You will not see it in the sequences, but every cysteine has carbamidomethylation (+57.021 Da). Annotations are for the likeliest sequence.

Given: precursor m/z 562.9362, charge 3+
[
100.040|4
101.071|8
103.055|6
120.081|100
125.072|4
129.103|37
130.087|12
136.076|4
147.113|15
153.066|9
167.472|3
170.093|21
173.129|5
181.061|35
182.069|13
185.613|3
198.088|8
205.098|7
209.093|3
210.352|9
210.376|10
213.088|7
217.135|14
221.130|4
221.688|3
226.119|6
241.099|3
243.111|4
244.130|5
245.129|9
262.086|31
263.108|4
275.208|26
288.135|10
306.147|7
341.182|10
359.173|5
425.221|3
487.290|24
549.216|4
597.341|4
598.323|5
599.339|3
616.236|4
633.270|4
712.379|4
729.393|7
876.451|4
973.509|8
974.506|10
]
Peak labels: y1 (147.113) | y2 (275.208) | y4 (487.290) | y6 (729.393) | y7 (876.451) | y8 (973.509) | b2 (262.086) | y1-H2O (129.103) | y1-NH3 (130.087) | y5-H2O (597.341) | y5-NH3 (598.323) | b2-CH4SO (198.088) | b5-H2O (549.216) | int(FG) (205.098) | int(PD) (213.088) | int(FP-CO) (217.135) | int(QP) (226.119) | int(NQ) (243.111) | int(DK) (244.130) | int(FP) (245.129) | int(FGT-H2O) (288.135) | int(FGT) (306.147) | int(PDK) (341.182) | int(PFN) (359.173) | imm Q (101.071) | imm F (120.081)
Best match: NM(ox)FGTFPFNQPDKK
Chance of being right: 0.99
Competing matches: none found
Molecular formula: C77H111N19O22S
Bonds covered: 7 of 13
Source protein: Polyhydroxyalkanoate synthesis repressor PhaR (phaR, Q0KBP6)
Order not shown by the fragments: N1-M2, F3-F6, N9-Q10, P11-D12

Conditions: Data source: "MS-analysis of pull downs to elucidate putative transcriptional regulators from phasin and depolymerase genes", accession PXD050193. The sample material stems from Cupriavidus necator H16. Biotinylated promoter DNA on streptavidin magnetic beads pulled down proteins from French-press lysates. Eluates were separated by SDS-PAGE, then in-gel reduced, alkylated and trypsin-digested, and desalted on C18 StageTips. Analysis used a 50 cm C18 nanoLC column on a Q Exactive HF, DDA top10 HCD. The sample: strain: Re2058/pCB113 (derived from H16); material: promoter pull-down eluate from crude protein extract; medium: mineral salts medium with canola oil and urea; treatment: promoter DNA pull-down. The peptides result from digestion with trypsin. The instrument in this experiment was Q Exactive HF. Processing: isotope clusters collapsed and converted to charge 1; other peaks left as measured.